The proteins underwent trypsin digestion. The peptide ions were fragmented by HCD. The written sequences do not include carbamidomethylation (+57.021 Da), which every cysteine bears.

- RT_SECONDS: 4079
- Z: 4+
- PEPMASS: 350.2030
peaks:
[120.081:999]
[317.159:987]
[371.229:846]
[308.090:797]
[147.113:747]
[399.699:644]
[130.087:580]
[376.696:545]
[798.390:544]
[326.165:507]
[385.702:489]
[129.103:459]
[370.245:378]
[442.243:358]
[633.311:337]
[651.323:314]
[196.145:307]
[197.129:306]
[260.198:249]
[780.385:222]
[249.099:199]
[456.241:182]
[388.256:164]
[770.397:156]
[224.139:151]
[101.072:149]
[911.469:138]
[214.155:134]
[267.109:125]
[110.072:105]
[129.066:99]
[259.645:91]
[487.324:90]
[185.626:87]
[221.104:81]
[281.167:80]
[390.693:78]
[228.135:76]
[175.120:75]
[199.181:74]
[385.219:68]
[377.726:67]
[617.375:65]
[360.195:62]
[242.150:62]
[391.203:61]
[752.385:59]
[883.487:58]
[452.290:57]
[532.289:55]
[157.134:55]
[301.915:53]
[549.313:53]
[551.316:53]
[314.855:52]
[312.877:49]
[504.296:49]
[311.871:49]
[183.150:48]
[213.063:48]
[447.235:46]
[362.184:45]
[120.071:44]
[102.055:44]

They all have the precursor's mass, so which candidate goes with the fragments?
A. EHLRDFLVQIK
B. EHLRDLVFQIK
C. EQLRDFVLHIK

EHLRDFLVQIK, choice A. Counting the matched b and y ions gives 11 for A, 6 for B and 2 for C.

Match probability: 99%
Marked peaks: immonium F = 120.081, b5-18^2 = 317.159, y3-17 = 371.229, y1 = 147.113, b6^2 = 399.699, y1-17 = 130.087, b6 = 798.390, b5^2 = 326.165, y1-18 = 129.103, y3-18 = 370.245, b5-18 = 633.311, b5 = 651.323, y2 = 260.198, b6-18 = 780.385, b2-18 = 249.099, b7^2 = 456.241, y3 = 388.256, a6 = 770.397, immonium Q = 101.072, b7 = 911.469, internal-QI-28 = 214.155, b2 = 267.109, immonium H = 110.072, b4-18^2 = 259.645, y4 = 487.324, b6-18^2 = 390.693, internal-VQ = 228.135, internal-LRD = 385.219, internal-QI = 242.150, internal-LRDF = 532.289, b7-18^2 = 447.235, b3-18 = 362.184, a1 = 102.055